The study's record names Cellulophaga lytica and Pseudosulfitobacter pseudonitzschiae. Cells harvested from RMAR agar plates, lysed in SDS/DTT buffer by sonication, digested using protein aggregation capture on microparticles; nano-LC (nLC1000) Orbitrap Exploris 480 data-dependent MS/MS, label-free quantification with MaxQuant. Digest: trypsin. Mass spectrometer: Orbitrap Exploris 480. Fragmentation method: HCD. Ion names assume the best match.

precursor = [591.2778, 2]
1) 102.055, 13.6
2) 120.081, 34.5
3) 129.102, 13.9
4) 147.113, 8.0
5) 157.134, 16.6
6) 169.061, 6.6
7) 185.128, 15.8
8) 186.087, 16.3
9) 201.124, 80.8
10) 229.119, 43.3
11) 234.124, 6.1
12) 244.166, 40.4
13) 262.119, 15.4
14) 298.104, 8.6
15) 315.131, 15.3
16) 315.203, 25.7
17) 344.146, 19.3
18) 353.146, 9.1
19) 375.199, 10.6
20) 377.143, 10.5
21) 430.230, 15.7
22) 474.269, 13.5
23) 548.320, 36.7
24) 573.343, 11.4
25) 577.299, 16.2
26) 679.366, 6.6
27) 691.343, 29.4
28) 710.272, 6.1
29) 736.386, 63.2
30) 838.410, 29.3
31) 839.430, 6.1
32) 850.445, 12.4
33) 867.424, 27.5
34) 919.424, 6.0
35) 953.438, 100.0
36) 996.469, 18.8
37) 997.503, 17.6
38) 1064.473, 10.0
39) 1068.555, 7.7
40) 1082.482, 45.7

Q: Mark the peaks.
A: 147.113 is y1 | 244.166 is y2 | 315.203 is y3 | 430.230 is y4 | 577.299 is y5 | 691.343 is y6 | 838.410 is y7 | 953.438 is y8 | 1082.482 is y9 | 229.119 is b2 | 344.146 is b3 | 129.102 is y1-H2O | 1064.473 is y9-H2O | 201.124 is a2 | 234.124 is internal-FN-CO | 262.119 is internal-FN | 377.143 is internal-DFN | 102.055 is Imm-E | 120.081 is Imm-F

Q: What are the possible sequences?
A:
1. VEDFNFDAPK (confidence 0.99)

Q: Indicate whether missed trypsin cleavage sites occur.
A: The peptide contains none.

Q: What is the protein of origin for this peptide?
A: Large ribosomal subunit protein uL4 (rplD, F0REZ3, Cellulophaga lytica), residues 126 to 135.

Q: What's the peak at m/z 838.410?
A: The signal at m/z 838.410 is annotated y7: the last 7 residues (FNFDAPK), charge 1+.

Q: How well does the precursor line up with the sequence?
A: Using the theoretical m/z of 591.2773, one obtains an error of +0.8 ppm.